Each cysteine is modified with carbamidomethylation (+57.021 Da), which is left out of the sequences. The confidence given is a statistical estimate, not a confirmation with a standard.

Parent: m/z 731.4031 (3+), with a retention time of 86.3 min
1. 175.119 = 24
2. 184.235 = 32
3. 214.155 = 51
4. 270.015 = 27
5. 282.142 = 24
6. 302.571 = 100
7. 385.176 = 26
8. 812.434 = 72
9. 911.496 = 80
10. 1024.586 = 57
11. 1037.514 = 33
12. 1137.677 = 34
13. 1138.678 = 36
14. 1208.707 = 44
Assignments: 175.119: y1 | 812.434: y7 | 911.496: y8 | 1024.586: y9 | 1137.677: y10 | 1208.707: y11 | 1037.514: b10-H2O | 214.155: a2 | 1138.678: y10 isotope
Peptide: QIATLDDQVALIVQALTHSR (strong, 90%)
PTMs: none
Molecular formula: C95H162N28O31
Theoretical neutral mass: 2191.1961 Da
Backbone bonds with an ion: 6 of 19
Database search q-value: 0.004
Organism: Aspergillus brasiliensis
Measured neutral mass: 2191.187 Da
Residues the ladder does not order: Q1-V9, Q14-S19

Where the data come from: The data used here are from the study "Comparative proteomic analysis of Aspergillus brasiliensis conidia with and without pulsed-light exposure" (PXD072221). The sample comes from Aspergillus brasiliensis CBS 101740. Proteins briefly migrated in SDS-PAGE, excised as a single band, cysteines alkylated, trypsin digested; label-free LC-MS/MS on a Q Exactive HF. Recorded for this sample: strain: CBS 101740; material: conidia; treatment: pulsed light; dose: 1.24 J/cm2. Proteolytic enzyme: trypsin. Instrument for these spectra: Q Exactive HF.